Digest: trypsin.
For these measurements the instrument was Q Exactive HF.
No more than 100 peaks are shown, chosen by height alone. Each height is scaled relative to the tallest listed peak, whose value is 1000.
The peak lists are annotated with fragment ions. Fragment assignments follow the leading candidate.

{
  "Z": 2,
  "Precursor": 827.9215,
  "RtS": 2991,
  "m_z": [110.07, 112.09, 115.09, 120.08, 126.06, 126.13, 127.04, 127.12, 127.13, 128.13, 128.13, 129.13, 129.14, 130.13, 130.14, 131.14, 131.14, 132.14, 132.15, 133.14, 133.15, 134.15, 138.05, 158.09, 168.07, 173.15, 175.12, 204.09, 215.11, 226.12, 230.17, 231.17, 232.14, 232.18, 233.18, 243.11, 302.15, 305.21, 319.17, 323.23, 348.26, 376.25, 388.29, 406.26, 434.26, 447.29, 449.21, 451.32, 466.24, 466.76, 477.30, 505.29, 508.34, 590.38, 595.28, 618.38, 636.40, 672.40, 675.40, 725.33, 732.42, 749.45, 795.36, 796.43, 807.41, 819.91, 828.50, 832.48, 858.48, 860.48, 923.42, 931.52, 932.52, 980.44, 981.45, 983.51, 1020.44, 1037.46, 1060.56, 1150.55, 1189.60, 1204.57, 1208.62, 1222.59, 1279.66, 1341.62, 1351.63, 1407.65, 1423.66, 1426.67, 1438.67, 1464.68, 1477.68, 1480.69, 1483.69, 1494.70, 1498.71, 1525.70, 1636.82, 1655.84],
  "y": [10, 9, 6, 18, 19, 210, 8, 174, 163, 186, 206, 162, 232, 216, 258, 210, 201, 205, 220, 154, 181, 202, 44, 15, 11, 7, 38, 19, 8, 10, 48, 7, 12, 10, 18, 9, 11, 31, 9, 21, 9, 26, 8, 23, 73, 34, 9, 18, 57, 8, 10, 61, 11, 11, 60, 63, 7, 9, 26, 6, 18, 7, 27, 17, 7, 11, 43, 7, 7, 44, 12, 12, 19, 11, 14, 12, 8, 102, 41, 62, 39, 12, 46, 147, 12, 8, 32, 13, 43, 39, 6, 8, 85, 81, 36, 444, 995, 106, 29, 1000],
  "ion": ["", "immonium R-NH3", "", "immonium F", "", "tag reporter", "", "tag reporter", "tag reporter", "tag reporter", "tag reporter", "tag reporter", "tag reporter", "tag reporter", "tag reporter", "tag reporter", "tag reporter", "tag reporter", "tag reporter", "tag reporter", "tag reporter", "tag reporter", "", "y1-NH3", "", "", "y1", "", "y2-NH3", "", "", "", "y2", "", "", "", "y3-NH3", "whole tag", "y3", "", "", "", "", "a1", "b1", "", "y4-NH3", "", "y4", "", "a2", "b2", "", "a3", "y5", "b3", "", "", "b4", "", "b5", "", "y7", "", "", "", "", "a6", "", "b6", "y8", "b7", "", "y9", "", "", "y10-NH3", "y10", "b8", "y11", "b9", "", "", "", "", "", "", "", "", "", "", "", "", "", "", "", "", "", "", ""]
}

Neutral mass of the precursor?
The value is 1653.828 Da, the product of (m/z − 1.00728) and 2.

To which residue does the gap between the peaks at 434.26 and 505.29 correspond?
It works out to 71.03, which fits alanine (A) (residue mass 71.04).

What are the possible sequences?
(+304.21)-EALGGQAEEFSGR
Certainty: 0.99
Competing matches: none in contention